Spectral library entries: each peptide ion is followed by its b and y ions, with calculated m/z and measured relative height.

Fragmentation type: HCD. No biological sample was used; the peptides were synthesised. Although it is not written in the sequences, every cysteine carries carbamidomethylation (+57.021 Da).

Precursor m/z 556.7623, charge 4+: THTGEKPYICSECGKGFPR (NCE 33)
175.119	8	y1
239.114	100	b2
272.172	15	y2
302.682	2	y5 2+
331.193	5	y6 2+
340.162	12	b3
376.190	4	b7 2+
397.183	2	b4
411.208	17	y7 2+
419.240	5	y3
457.722	4	b8 2+
476.262	56	y4
514.264	2	b9 2+
519.245	15	y9 2+
524.243	22	y13 3+
526.226	12	b5
566.941	10	y14 3+
594.279	3	b10 2+
599.261	53	y10 2+
604.357	6	y5
628.963	13	y16 3+
654.321	15	b6
655.803	43	y11 2+
661.378	22	y6
662.645	79	y17 3+
702.317	3	b12 2+
737.334	22	y12 2+
785.861	73	y13 2+
821.409	18	y7
849.908	4	y14 2+
914.429	4	y15 2+
914.437	4	b8
942.940	2	y16 2+
950.451	10	y8
993.464	2	y17 2+
1037.483	17	y9
1197.514	13	y10
1310.598	5	y11

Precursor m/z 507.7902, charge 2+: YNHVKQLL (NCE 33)
132.102	52	y1
245.186	54	y2
278.114	25	b2
321.672	5	b5 2+
369.237	77	y6 2+
373.245	6	y3
385.701	37	b6 2+
415.172	100	b3
426.259	34	y7 2+
442.243	44	b7 2+
501.340	50	y4
514.241	59	b4
600.408	33	y5
642.336	19	b5
737.467	46	y6
770.394	51	b6
851.510	9	y7
883.478	13	b7

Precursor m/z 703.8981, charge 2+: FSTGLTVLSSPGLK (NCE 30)
147.113	18	y1
235.108	18	b2
260.197	3	y2
317.218	4	y3
393.177	9	b4
414.271	58	y4
501.303	26	y5
506.261	9	b5
507.813	3	y10 2+
588.335	54	y6
607.309	7	b6
701.419	83	y7
706.377	9	b7
800.488	47	y8
901.535	100	y9
1014.619	15	y10
1071.641	32	y11
1172.688	20	y12
1259.721	6	y13

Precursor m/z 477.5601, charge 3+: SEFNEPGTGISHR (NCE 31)
175.119	14	y1
200.109	2	y3 2+
217.082	54	b2
256.651	2	y4 2+
285.161	5	y5 2+
312.178	8	y2
335.685	6	y6 2+
364.150	4	b3
364.196	5	y7 2+
399.210	44	y3
412.722	70	y8 2+
477.244	4	y9 2+
478.193	1	b4
512.294	11	y4
534.265	3	y10 2+
569.315	40	y5
607.236	6	b5
607.799	7	y11 2+
670.363	16	y6
727.385	29	y7
761.310	1	b7
824.437	100	y8
953.480	9	y9
1067.523	2	y10

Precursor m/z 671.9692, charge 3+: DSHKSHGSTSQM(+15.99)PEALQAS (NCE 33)
106.050	22	y1
177.087	34	y2
305.146	7	y3
340.125	9	b3
346.659	1	b6 2+
418.686	1	b8 2+
468.220	4	b4
469.210	3	b9 2+
512.726	2	b10 2+
555.252	3	b5
576.755	21	b11 2+
650.273	100	b12 2+
692.311	4	b6
698.799	3	b13 2+
715.362	2	y7
749.333	7	b7
763.320	37	b14 2+
798.839	84	b15 2+
836.365	2	b8
855.381	31	b16 2+
862.398	1	y8
919.410	15	b17 2+
937.412	1	b9
1024.444	1	b10
1152.503	3	b11
1299.538	7	b12

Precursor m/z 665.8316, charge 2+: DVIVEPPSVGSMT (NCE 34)
120.066	34	y1
215.103	75	b2
251.106	22	y2
328.187	100	b3
338.138	1	y3
427.255	26	b4
494.228	3	y5
556.298	8	b5
678.313	11	y7
775.365	97	y8
936.504	4	b9

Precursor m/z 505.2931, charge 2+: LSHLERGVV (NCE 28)
118.086	2	y1
201.123	3	b2
217.155	1	y2
274.176	1	y3
338.182	14	b3
368.709	2	b6 2+
397.219	5	b7 2+
405.235	100	y7 2+
430.277	3	y4
446.754	23	b8 2+
448.751	43	y8 2+
451.266	4	b4
559.320	19	y5
580.309	1	b5
672.404	36	y6
736.410	1	b6
793.432	2	b7
809.463	11	y7
892.500	2	b8
896.495	5	y8

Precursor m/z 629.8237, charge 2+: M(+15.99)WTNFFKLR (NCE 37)
175.119	43	y1
288.203	16	y2
334.122	21	b2
412.742	4	y6 2+
416.298	16	y3
435.170	4	b3
563.366	27	y4
710.435	26	y5
824.478	54	y6
925.525	100	y7
1111.605	15	y8

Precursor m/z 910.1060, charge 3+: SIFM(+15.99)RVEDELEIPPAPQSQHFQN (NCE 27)
201.123	1	b2
261.119	1	y2
408.188	1	y3
545.247	2	y4
562.258	7	b9 2+
618.800	9	b10 2+
625.799	100	y11 2+
682.341	4	y12 2+
683.321	14	b11 2+
879.439	2	b7
985.449	8	y8
994.466	2	b8
1056.486	2	y9
1123.509	4	b9
1153.538	9	y10
1250.591	32	y11
1365.635	15	b11
1478.720	17	b12

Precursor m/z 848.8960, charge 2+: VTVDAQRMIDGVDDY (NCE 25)
182.081	43	y1
201.123	36	b2
297.108	42	y2
412.135	40	y3
593.798	22	b11 2+
643.332	24	b12 2+
683.252	26	y6
758.359	31	b14 2+
770.416	14	b7
901.456	17	b8
1014.540	100	b9
1083.478	15	y9
1129.567	42	b10
1186.589	28	b11
1282.573	18	y11
1285.657	69	b12
1397.600	16	y12
1400.684	12	b13

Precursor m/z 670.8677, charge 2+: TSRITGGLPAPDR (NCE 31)
175.119	100	y1
345.188	16	b3
387.199	15	y3
555.289	27	y5
559.320	4	b5
576.828	5	y11 2+
616.341	6	b6
620.344	6	y12 2+
725.394	7	y7
782.416	13	y8
786.447	24	b8
883.463	25	y9
954.537	26	b10
996.547	18	y10
1166.616	59	b12